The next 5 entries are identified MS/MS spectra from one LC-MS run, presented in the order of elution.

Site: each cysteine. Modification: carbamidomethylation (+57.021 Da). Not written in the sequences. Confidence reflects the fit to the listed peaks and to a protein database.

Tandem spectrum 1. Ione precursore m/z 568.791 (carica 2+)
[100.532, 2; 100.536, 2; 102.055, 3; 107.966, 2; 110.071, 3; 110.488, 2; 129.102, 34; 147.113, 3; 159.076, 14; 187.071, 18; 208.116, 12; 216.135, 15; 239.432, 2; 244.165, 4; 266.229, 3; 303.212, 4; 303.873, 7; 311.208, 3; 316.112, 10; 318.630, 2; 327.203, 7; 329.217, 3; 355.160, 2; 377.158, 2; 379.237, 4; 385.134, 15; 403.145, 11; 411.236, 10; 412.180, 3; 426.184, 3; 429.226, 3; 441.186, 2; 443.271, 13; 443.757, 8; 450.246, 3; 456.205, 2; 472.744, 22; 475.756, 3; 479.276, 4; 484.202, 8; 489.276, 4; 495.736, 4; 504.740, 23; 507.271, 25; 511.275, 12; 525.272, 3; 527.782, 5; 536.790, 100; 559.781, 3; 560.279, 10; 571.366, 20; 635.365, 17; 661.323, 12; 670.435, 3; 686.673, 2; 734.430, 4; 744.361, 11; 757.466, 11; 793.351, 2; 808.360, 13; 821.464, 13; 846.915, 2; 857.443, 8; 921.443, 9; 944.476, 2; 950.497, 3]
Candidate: SKIM[+15.9949]GDADRK - 90%
Explained intensity: 40%
Matched peaks:
m/z 129.102: y(1)-H2O+
m/z 147.113: y(1)+
m/z 216.135: b(2)+
m/z 303.212: y(2)+
m/z 311.208: b(3)-H2O+
m/z 329.217: b(3)+
m/z 489.276: y(4)+
m/z 495.736: b(9)++
m/z 525.272: y(9)++
m/z 536.790: precursor-CH4SO++
m/z 559.781: precursor-H2O++
m/z 560.279: precursor-NH3++
m/z 661.323: y(6)+
m/z 744.361: y(7)-CH4SO+
m/z 808.360: y(7)+
m/z 857.443: y(8)-CH4SO+
m/z 921.443: y(8)+

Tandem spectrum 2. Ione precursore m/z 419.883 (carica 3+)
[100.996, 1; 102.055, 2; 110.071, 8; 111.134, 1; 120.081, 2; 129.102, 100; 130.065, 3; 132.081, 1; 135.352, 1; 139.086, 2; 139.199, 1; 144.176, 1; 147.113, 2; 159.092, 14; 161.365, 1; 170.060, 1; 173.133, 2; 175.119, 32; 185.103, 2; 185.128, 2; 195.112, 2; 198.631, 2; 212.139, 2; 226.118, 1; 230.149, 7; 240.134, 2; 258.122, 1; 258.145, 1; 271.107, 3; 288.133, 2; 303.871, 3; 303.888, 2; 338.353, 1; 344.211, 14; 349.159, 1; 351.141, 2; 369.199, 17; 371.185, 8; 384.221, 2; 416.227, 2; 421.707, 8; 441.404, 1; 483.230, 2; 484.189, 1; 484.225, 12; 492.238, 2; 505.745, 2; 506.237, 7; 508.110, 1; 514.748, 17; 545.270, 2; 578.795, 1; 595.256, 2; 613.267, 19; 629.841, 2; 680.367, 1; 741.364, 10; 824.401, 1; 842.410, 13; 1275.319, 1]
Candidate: TKWTKEDGHR - 99%
Explained intensity: 53%
Matched peaks:
m/z 102.055: Imm-E
m/z 110.071: Imm-H
m/z 159.092: Imm-W
m/z 175.119: y(1)+
m/z 185.103: y(3)++
m/z 212.139: b(2)-H2O+
m/z 230.149: b(2)+
m/z 240.134: int KE-H2O
m/z 258.145: int KE
m/z 288.133: int WT
m/z 369.199: y(3)+
m/z 371.185: y(6)++
m/z 416.227: b(3)+
m/z 421.707: y(7)++
m/z 484.225: y(4)+
m/z 505.745: y(8)-H2O++
m/z 506.237: y(8)-NH3++
m/z 514.748: y(8)++
m/z 545.270: int WTKE
m/z 578.795: y(9)++
m/z 595.256: y(5)-H2O+
m/z 613.267: y(5)+
m/z 741.364: y(6)+
m/z 824.401: y(7)-H2O+
m/z 842.410: y(7)+

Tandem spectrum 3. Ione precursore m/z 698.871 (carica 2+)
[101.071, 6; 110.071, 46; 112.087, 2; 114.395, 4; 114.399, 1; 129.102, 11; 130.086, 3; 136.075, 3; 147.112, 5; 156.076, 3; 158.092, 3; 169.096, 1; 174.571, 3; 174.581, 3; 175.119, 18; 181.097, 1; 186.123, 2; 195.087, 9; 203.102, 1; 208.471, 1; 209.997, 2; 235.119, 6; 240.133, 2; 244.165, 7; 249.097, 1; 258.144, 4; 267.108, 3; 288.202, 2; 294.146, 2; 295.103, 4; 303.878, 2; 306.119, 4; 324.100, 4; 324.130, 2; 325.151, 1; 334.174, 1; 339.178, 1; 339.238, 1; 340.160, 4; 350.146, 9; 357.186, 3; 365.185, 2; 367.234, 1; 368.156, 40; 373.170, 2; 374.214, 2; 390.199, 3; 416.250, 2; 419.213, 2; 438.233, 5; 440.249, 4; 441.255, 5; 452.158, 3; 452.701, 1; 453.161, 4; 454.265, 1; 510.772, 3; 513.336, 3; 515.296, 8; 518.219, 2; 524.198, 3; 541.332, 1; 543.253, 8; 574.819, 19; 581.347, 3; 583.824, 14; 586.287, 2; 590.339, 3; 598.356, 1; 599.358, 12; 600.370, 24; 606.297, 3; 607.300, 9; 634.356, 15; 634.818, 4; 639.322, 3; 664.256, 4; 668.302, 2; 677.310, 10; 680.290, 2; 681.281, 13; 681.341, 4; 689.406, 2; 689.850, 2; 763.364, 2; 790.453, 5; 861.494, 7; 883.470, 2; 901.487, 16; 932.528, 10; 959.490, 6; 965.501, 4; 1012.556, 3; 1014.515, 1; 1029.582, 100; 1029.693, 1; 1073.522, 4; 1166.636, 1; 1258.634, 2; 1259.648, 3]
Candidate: TEHPAATVTWRK - 99%
Explained intensity: 50%
Matched peaks:
m/z 110.071: Imm-H
m/z 112.087: Imm-R-NH3
m/z 129.102: y(1)-H2O+
m/z 130.086: y(1)-NH3+
m/z 147.112: y(1)+
m/z 169.096: int PA
m/z 203.102: a(2)+
m/z 235.119: int HP
m/z 240.133: int PAA
m/z 249.097: int EH-H2O
m/z 267.108: int EH
m/z 340.160: a(3)+
m/z 350.146: b(3)-H2O+
m/z 368.156: b(3)+
m/z 440.249: int PAATV
m/z 515.296: y(9)++
m/z 574.819: y(10)-H2O++
m/z 583.824: y(10)++
m/z 590.339: y(4)+
m/z 689.406: y(5)+
m/z 790.453: y(6)+
m/z 861.494: y(7)+
m/z 932.528: y(8)+
m/z 1012.556: y(9)-NH3+
m/z 1029.582: y(9)+
m/z 1166.636: y(10)+

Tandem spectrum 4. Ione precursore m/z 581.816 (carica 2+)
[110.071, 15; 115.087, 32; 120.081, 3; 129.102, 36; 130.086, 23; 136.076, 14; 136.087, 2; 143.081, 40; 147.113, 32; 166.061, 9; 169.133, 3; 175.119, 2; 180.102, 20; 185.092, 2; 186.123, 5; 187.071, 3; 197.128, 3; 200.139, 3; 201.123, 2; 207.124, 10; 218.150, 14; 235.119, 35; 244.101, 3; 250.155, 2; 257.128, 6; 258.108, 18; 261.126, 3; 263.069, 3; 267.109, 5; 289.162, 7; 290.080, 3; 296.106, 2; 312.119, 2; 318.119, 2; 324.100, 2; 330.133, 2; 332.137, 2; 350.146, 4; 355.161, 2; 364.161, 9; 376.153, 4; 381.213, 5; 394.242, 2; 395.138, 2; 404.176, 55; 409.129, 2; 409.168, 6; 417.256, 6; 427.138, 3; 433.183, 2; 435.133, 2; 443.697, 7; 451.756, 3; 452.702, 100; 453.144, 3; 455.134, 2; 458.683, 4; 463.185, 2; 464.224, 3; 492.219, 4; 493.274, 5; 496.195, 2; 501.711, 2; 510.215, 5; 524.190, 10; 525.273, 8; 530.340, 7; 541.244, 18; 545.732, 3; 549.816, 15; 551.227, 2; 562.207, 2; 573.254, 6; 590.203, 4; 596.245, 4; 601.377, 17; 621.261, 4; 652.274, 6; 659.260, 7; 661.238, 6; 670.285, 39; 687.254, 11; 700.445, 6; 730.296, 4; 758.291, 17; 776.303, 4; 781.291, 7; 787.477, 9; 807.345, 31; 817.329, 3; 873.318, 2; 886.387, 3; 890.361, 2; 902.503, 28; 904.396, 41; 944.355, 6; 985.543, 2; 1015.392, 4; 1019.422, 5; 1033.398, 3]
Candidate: LM[+15.9949]DSVALKGGR - 90%
Explained intensity: 13%
Matched peaks:
m/z 175.119: y(1)+
m/z 197.128: b(2)-CH4SO+
m/z 261.126: b(2)+
m/z 289.162: y(3)+
m/z 376.153: b(3)+
m/z 394.242: y(8)++
m/z 417.256: y(4)+
m/z 451.756: y(9)++
m/z 463.185: b(4)+
m/z 493.274: y(10)-CH4SO++
m/z 525.273: y(10)++
m/z 530.340: y(5)+
m/z 549.816: precursor-CH4SO++
m/z 601.377: y(6)+
m/z 700.445: y(7)+
m/z 787.477: y(8)+
m/z 902.503: y(9)+
m/z 985.543: y(10)-CH4SO+

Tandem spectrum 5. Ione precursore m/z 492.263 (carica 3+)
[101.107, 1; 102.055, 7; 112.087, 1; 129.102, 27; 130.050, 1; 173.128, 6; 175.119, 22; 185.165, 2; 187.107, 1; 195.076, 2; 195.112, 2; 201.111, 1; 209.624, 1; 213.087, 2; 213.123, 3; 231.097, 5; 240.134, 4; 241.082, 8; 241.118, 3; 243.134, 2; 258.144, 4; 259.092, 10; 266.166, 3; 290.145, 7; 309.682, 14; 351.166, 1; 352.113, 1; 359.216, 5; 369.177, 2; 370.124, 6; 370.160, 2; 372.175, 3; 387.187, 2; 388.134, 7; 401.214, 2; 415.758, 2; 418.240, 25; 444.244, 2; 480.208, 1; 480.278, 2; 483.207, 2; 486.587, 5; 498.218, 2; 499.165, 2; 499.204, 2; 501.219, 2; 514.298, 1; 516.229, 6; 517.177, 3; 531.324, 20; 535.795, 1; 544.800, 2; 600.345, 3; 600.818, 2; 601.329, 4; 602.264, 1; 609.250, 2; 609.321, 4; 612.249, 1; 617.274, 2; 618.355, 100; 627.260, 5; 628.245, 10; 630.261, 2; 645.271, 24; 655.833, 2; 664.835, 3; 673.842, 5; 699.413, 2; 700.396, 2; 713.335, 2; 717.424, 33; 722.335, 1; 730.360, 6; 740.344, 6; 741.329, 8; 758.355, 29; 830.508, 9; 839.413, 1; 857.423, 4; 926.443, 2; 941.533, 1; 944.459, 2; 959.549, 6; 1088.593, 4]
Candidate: KEEEELVSLKDR - 99%
Explained intensity: 88%
Matched peaks:
m/z 101.107: a(1)+
m/z 102.055: Imm-E
m/z 112.087: Imm-R-NH3
m/z 175.119: y(1)+
m/z 187.107: int VS
m/z 201.111: y(3)-NH3++
m/z 209.624: y(3)++
m/z 231.097: int EE-CO
m/z 240.134: b(2)-H2O+
m/z 241.082: int EE-H2O
m/z 241.118: b(2)-NH3+
m/z 243.134: int EL
m/z 258.144: b(2)+
m/z 259.092: int EE
m/z 266.166: y(4)++
m/z 290.145: y(2)+
m/z 309.682: y(5)++
m/z 359.216: y(6)++
m/z 369.177: b(3)-H2O+
m/z 370.124: int EEE-H2O
m/z 370.160: b(3)-NH3+
m/z 372.175: int EEL
m/z 387.187: b(3)+
m/z 388.134: int EEE
m/z 401.214: y(3)-NH3+
m/z 415.758: y(7)++
m/z 418.240: y(3)+
m/z 444.244: int SLKD
m/z 480.278: y(8)++
m/z 486.587: precursor-NH3+++
m/z 498.218: b(4)-H2O+
m/z 499.204: b(4)-NH3+
m/z 501.219: int EEEL
m/z 514.298: y(4)-NH3+
m/z 516.229: b(4)+
m/z 517.177: int EEEE
m/z 531.324: y(4)+
m/z 535.795: y(9)-H2O++
m/z 544.800: y(9)++
m/z 600.345: y(5)-H2O+
m/z 601.329: y(5)-NH3+
m/z 609.321: y(10)++
m/z 617.274: a(5)+
m/z 618.355: y(5)+
m/z 627.260: b(5)-H2O+
m/z 628.245: b(5)-NH3+
m/z 645.271: b(5)+
m/z 664.835: y(11)-H2O++
m/z 673.842: y(11)++
m/z 699.413: y(6)-H2O+
m/z 700.396: y(6)-NH3+
m/z 717.424: y(6)+
m/z 730.360: a(6)+
m/z 740.344: b(6)-H2O+
m/z 741.329: b(6)-NH3+
m/z 758.355: b(6)+
m/z 830.508: y(7)+
m/z 839.413: b(7)-H2O+
m/z 857.423: b(7)+
m/z 926.443: b(8)-H2O+
m/z 941.533: y(8)-H2O+
m/z 944.459: b(8)+
m/z 959.549: y(8)+
m/z 1088.593: y(9)+

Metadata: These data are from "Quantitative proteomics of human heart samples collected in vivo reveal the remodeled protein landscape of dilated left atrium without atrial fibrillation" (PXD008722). Organism(s): Homo sapiens. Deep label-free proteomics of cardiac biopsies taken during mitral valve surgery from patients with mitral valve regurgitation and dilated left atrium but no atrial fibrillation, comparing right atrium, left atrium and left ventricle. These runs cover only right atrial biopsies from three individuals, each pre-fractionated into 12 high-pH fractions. Conditions of this sample: material: right atrium biopsy; clinical group: mitral valve regurgitation; fraction: 11. The proteins underwent trypsin digestion. Fragmentation by HCD; spectra measured on Q Exactive.